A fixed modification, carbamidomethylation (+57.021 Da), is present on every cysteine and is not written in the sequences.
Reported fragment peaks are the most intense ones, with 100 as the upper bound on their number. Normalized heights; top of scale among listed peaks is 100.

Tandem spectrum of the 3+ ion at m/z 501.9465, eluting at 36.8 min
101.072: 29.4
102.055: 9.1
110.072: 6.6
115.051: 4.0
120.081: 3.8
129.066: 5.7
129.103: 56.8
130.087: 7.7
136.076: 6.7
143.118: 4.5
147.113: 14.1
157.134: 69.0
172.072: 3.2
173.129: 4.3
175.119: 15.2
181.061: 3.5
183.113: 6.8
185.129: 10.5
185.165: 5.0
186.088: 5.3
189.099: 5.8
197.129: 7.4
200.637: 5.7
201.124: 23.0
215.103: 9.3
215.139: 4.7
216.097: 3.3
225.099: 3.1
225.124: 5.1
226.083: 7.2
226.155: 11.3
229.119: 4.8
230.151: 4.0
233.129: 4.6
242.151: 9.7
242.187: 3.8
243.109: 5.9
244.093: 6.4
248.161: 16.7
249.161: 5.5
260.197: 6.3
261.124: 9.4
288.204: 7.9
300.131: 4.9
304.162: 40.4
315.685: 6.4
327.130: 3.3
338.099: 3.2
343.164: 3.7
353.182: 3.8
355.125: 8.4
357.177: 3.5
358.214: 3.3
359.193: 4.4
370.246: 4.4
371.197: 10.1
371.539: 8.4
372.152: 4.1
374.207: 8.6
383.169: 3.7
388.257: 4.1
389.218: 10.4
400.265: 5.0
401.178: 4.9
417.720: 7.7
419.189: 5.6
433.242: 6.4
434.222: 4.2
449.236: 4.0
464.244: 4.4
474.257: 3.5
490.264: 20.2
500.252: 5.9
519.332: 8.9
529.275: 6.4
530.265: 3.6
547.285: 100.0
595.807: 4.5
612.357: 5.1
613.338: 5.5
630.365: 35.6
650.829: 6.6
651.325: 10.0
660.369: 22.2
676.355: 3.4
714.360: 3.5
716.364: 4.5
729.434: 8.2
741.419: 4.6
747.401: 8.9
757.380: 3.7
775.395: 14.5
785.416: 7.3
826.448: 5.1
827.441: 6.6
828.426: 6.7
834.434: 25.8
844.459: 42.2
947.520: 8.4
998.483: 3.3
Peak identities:
- 147.113: y1 +K
- 248.161: y2 +T
- 433.242: y4 +GQ
- 490.264: y5 +G
- 547.285: y6 +G
- 660.369: y7 +I
- 775.395: y8 +D
- 226.155: b2 +KP
- 389.218: b3 +Y
- 630.365: b5 +IQ
- 315.685: b5 2+
- 729.434: b6 +V
- 844.459: b7 +D
- 129.103: y1-H2O
- 130.087: y1-NH3
- 230.151: y2-H2O
- 358.214: y3-H2O
- 359.193: y3-NH3
- 529.275: y6-H2O
- 757.380: y8-H2O
- 612.357: b5-H2O
- 613.338: b5-NH3
- 826.448: b7-H2O
- 172.072: internal GGG
- 243.109: internal GGQ
- 300.131: internal GGGQ
- 343.164: internal QVD
- 374.207: internal PYI
- 716.364: internal PYIQVD
- 101.072: immonium Q
- 136.076: immonium Y
Proposed sequence: KPYIQVDIGGGQTK (99%)
PTMs: none
Formula: C67H110N18O21
Calculated mass: 1502.8093 Da
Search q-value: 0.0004
From protein: Endoplasmic reticulum chaperone BiP (HSPA5, P11021)
Residues: 125-138
Measured neutral mass: 1502.818 Da
Termini: one end was not made by the enzyme
Order taken from the database: K1-P2, I4-Q5, G11-Q12

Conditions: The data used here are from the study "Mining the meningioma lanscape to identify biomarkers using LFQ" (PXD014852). Species: Homo sapiens. Label-free global proteomics of surgically resected meningioma tissue and non-tumor controls (dura and arachnoid mater) from individual patients, analysed by WHO grade and radiological parameters to find prognostic markers. This deposit contains a single run from a meningioma tissue sample. Conditions of this sample: material: brain tumor tissue; clinical group: meningioma. Protein digestion was performed with trypsin. Instrument used: Q Exactive. Fragmentation used: HCD.